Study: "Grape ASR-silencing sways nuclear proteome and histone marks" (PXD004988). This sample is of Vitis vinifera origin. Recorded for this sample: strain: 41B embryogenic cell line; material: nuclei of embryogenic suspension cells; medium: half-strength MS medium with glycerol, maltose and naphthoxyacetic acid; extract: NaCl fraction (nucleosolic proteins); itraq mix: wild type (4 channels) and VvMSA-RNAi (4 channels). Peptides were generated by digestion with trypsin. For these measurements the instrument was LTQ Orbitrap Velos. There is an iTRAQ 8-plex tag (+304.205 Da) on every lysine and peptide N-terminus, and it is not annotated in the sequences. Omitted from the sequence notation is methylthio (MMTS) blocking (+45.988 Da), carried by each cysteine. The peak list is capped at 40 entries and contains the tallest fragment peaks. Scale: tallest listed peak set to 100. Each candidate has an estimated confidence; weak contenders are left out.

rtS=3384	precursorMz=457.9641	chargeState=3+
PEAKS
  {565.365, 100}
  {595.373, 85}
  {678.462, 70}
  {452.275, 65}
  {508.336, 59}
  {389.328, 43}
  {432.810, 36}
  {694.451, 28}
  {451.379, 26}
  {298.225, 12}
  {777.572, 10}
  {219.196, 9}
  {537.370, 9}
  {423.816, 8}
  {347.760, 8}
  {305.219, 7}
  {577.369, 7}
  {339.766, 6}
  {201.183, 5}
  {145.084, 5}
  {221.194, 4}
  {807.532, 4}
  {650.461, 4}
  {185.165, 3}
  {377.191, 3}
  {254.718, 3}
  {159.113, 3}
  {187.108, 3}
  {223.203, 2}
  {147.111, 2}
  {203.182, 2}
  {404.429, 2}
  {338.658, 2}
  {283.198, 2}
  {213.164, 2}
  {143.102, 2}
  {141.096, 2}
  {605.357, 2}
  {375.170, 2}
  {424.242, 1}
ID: FIIVSGK [99%]
Modified residues: only the fixed ones
Molecular formula: C51[13C]14H110N14[15N]2O15
Theoretical neutral mass: 1370.8747 Da
Mass error: -3.1 ppm
Share of listed intensity explained: 69%
Bond coverage: 5 of 6
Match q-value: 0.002
Precursor neutral mass: 1370.870 Da
Stretches of unproven order: G6-K7
Labelled peaks: 159.113 [VS-CO internal]; 185.165 [IV-CO internal]; 187.108 [VS internal]; 213.164 [IV internal]; 305.219 [whole tag]; 452.275 [b1+]; 508.336 [y2+]; 537.370 [a2+]; 565.365 [b2+]; 577.369 [y3-H2O+]; 595.373 [y3+]; 650.461 [a3+]; 678.462 [b3+]; 694.451 [y4+]; 807.532 [y5+]